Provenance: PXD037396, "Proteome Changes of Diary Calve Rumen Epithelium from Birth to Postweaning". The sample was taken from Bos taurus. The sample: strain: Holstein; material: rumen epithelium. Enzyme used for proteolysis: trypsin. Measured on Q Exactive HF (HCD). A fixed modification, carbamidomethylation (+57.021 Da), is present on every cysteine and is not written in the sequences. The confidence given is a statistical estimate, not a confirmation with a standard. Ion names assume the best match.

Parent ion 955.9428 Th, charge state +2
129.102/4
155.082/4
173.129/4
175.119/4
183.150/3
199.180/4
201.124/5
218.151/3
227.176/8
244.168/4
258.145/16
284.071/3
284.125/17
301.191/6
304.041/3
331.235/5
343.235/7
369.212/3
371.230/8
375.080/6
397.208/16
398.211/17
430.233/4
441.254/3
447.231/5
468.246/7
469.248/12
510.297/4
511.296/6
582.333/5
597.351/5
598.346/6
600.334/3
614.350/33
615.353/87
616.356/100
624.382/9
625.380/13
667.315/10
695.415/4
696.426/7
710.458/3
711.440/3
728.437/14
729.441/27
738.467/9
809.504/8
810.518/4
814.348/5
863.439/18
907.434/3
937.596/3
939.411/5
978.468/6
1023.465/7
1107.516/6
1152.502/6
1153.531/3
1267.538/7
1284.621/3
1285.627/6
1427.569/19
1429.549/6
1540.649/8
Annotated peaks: 173.129 (a2), 175.119 (y1), 201.124 (b2), 258.145 (b3), 343.235 (a4), 371.230 (b4), 447.231 (y4), 667.315 (y6), 863.439 (y8), 1023.465 (y9), 1152.502 (y10), 1267.538 (y11), 1427.569 (y12), 1540.649 (y13)
Proposed peptide: SLGLICDECPVGYSGQR, 99%
PTMs: only the fixed ones | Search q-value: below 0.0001